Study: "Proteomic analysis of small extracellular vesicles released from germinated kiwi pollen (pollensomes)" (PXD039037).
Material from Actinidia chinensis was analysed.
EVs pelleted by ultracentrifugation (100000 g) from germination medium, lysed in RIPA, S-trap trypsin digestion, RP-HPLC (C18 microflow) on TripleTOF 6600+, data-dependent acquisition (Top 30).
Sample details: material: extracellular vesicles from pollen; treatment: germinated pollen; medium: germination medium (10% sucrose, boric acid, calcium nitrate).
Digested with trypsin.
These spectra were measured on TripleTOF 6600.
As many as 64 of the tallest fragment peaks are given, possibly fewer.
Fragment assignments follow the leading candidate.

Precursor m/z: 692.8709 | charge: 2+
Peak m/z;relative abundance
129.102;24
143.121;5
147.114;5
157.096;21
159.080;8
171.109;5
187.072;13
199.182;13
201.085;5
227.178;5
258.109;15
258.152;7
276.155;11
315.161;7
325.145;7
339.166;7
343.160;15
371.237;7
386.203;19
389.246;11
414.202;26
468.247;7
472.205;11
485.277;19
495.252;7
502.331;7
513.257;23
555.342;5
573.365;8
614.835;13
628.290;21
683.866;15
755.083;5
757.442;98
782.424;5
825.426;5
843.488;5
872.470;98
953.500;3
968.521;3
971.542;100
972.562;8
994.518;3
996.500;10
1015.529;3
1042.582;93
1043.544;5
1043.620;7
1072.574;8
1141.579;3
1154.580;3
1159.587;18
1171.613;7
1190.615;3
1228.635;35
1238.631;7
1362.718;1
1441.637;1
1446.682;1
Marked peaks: 147.114 is y1 +K | 276.155 is y2 +E | 389.246 is y3 +L | 502.331 is y4 +L | 573.365 is y5 +A | 757.442 is y7 +PS | 872.470 is y8 +D | 971.542 is y9 +V | 1042.582 is y10 +A | 1171.613 is y11 +E | 1228.635 is y12 +G | 614.835 is y12^2 | 157.096 is b2 +GV | 343.160 is b4 +GE | 414.202 is b5 +A | 513.257 is b6 +V | 628.290 is b7 +D | 996.500 is b11 | 1238.631 is b13 +LE | 555.342 is y5-H2O | 1154.580 is y11-NH3 | 325.145 is b4-H2O | 495.252 is b6-H2O | 129.102 is a2 | 386.203 is a5 | 683.866 is precursor-H2O^2 | 187.072 is internal-GE | 201.085 is internal-EA | 258.109 is internal-GEA
Best hit: GVGEAVDPSALLEK
Match confidence: 0.99
Runners-up: none in contention
Modifications: none | Calculated monoisotopic mass: 1383.7246 Da